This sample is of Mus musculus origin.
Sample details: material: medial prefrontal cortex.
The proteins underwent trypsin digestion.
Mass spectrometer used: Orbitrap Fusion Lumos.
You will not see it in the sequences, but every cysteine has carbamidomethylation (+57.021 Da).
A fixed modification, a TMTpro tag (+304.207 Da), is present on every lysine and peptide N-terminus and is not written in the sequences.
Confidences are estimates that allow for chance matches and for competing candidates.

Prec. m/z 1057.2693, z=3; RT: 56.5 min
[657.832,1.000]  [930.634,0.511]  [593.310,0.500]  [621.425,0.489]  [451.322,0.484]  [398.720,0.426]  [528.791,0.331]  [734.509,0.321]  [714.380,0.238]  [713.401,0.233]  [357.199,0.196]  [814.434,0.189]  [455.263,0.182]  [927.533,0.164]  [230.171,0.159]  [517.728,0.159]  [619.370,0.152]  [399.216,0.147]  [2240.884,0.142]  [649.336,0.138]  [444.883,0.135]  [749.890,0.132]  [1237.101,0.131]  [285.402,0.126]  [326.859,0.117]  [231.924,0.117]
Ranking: {"EHAATLEEELALGQQSLDPVLGLK": 0.90}
Elemental formula: C128[13C]14H235N31[15N]4O45 | Bonds covered: 12 of 23 | Source protein: Protein O-linked-mannose beta-1,4-N-acetylglucosaminyltransferase 2 (Pomgnt2, Q8BW41) | Organism: Mus musculus | Stretches of unproven order: E1-A4, L12-D18, P19-V20, G22-L23
Ion assignments:
b4++ 357.199
b5-H2O++ 398.720
y1+ 451.322
b6-H2O++ 455.263
b7++ 528.791
b8++ 593.310
y3+ 621.425
b9++ 657.832
b4+ 713.401
b10++ 714.380
y4+ 734.509
b11++ 749.890
b5+ 814.434
b6+ 927.533
y6+ 930.634